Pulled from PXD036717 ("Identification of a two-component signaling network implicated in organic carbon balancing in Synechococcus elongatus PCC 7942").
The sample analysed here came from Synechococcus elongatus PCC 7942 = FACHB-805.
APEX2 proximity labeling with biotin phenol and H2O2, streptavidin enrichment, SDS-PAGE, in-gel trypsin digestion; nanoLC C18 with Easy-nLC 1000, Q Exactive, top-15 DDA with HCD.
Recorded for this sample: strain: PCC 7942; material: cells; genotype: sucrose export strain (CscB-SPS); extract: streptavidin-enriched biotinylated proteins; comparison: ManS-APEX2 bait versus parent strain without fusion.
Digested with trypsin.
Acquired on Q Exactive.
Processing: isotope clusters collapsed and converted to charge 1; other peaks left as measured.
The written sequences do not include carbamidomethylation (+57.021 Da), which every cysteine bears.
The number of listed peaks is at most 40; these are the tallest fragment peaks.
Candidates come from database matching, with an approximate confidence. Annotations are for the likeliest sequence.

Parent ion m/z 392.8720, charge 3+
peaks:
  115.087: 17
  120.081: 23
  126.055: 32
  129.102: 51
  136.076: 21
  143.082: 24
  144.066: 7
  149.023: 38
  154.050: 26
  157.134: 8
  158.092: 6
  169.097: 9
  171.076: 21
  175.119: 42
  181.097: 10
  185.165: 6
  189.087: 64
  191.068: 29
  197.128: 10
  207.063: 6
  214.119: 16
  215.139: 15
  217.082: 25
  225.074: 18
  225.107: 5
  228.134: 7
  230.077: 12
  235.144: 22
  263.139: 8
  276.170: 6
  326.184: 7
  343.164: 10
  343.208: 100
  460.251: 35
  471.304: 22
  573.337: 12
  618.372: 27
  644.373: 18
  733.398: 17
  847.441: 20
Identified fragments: y1 +R 175.119, y3 +PA 343.208, y4 +K 471.304, y5 +F 618.372, y6 +D 733.398, y7 +N 847.441, b2 +SE 217.082, y1-NH3 158.092, y3-NH3 326.184, a2 189.087, int(PA) 169.097, int(IN) 228.134, int(ND) 230.077, int(FK) 276.170, int(IND) 343.164, F immonium 120.081
Candidate peptides:
1) SEINDFKPAR - 0.99
PTMs: none
Elemental formula: C51H81N15O17
Monoisotopic mass: 1175.5935 Da
Share of listed intensity explained: 47%
Cleavages seen: 7 of 9
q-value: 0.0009
Protein: Circadian clock oscillator protein KaiC (kaiC, Q79PF4)
Position in protein: 365-374
Protein's organism: Synechococcus elongatus
Measured neutral mass: 1175.594 Da
Residues the ladder does not order: S1-E2, P8-A9